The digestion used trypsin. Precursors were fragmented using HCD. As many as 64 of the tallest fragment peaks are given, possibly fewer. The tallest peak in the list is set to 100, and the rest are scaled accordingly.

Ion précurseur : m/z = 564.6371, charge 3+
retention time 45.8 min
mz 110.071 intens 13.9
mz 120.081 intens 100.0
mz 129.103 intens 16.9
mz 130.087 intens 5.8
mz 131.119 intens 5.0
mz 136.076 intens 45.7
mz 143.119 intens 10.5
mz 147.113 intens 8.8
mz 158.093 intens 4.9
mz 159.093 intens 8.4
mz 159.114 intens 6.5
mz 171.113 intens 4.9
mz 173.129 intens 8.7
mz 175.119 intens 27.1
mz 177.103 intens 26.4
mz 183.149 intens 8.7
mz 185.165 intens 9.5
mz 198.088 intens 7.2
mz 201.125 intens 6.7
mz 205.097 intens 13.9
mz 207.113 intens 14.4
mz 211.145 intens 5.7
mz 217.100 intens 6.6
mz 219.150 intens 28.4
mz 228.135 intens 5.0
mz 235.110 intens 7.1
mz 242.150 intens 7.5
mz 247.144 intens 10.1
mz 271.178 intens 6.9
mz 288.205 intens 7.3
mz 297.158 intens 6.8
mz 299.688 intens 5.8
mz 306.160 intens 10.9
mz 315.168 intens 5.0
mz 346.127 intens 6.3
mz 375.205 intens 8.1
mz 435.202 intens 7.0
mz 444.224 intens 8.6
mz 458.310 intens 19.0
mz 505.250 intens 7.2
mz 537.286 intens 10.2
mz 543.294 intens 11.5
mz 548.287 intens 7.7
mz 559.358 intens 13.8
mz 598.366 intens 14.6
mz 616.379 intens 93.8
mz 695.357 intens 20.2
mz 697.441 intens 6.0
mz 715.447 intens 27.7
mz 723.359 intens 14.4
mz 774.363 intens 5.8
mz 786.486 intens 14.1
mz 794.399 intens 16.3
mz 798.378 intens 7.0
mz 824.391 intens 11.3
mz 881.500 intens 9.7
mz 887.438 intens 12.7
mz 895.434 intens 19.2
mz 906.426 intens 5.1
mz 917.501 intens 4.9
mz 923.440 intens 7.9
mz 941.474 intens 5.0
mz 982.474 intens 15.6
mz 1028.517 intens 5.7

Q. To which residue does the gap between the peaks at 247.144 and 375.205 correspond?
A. Delta = 128.061; match: glutamine (Q) (residue mass 128.059).

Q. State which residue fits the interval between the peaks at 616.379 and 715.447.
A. It works out to 99.068, which fits valine (V) (residue mass 99.068).

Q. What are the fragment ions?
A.
* 120.081 = imm(F)
* 143.119 = internal AV-CO
* 158.093 = y1-NH3
* 171.113 = internal AV
* 175.119 = y1
* 219.150 = a2
* 228.135 = internal VQ
* 247.144 = b2
* 271.178 = y2-NH3
* 288.205 = y2
* 297.158 = internal VQS-H2O
* 299.688 = y6-H2O^2
* 315.168 = internal VQS
* 346.127 = internal SEE
* 375.205 = b3
* 444.224 = b4-H2O
* 458.310 = y4
* 543.294 = b5-H2O
* 559.358 = y5
* 598.366 = y6-H2O
* 616.379 = y6
* 697.441 = y7-H2O
* 715.447 = y7
* 786.486 = y8
* 906.426 = b8

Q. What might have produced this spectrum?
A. FVQSVSEEAVGTGLIR
Probability correct: 0.99

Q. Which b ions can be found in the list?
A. b2, b3 and b8.

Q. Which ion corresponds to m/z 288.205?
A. The peak at m/z 288.205 belongs to y2, i.e. the last 2 residues (IR), charge 1+.

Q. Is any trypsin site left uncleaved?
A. Missed sites: 0.